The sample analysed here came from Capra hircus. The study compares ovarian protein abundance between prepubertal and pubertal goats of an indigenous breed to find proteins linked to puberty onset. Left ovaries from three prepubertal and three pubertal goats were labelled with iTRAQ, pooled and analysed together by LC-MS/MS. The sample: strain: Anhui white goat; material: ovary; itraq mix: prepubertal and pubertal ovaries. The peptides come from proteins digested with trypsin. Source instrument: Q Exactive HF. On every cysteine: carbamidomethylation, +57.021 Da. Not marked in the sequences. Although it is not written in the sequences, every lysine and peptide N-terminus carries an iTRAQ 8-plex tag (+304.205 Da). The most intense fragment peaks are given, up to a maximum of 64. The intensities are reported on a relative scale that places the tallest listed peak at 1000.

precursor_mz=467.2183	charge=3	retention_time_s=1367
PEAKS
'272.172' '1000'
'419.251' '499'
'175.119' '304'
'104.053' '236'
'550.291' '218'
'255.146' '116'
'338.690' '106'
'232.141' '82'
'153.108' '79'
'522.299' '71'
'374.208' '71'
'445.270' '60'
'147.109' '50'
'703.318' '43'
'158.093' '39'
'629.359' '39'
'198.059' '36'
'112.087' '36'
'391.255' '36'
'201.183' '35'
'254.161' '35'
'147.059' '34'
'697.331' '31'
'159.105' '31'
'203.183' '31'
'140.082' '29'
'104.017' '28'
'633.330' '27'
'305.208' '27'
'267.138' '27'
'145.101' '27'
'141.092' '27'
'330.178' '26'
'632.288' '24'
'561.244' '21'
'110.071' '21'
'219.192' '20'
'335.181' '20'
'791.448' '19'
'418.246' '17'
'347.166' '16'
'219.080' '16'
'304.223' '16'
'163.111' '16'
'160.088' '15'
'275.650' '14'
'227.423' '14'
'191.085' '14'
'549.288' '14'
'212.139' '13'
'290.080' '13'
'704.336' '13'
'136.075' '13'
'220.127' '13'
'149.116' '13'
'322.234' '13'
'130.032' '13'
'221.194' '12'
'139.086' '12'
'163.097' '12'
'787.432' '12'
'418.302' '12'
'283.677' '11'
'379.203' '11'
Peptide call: unidentified